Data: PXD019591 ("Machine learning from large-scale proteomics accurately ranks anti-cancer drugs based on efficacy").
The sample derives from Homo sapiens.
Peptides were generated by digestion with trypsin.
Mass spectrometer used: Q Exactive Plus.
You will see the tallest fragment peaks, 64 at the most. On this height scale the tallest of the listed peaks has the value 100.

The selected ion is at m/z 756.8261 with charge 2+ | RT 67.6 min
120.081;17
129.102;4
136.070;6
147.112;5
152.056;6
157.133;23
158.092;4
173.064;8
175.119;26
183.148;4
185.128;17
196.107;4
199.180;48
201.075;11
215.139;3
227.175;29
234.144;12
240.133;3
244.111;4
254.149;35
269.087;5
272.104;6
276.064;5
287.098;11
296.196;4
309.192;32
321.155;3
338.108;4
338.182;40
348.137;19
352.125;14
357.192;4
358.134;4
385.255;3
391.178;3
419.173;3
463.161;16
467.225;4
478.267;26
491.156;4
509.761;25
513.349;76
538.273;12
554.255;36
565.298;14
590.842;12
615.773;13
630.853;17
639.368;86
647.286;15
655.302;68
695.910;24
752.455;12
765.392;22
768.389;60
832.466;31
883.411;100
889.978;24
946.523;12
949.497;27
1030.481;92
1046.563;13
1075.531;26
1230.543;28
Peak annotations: 883.411 y7, 1030.481 y8, 655.302 y5, 768.389 y6, 338.182 y2, 554.255 y4, 254.149 b3-H3PO4, 1230.543 y10-H3PO4, 175.119 y1, 157.133 a2, 120.081 immonium F, 185.128 b2, 647.286 b6-H3PO4, 352.125 b3, 615.773 y10-H3PO4++, 467.225 y3, 158.092 y1-NH3, 321.155 y2-NH3, 215.139 internal LT
Sequences that fit: {"IAS[Phospho]MFDLTSEYR": "very strong, 99%"}
PTMs: phosphorylation on S3; Molecular formula: C63H98N15O24PS; Calculated mass: 1511.6367 Da; Backbone bonds with an ion: 10 of 11; Protein match: Dedicator of cytokinesis protein 8 (DOCK8, Q8NF50); Species: Homo sapiens; Measured neutral mass: 1511.638 Da; Stretches of unproven order: I1-A2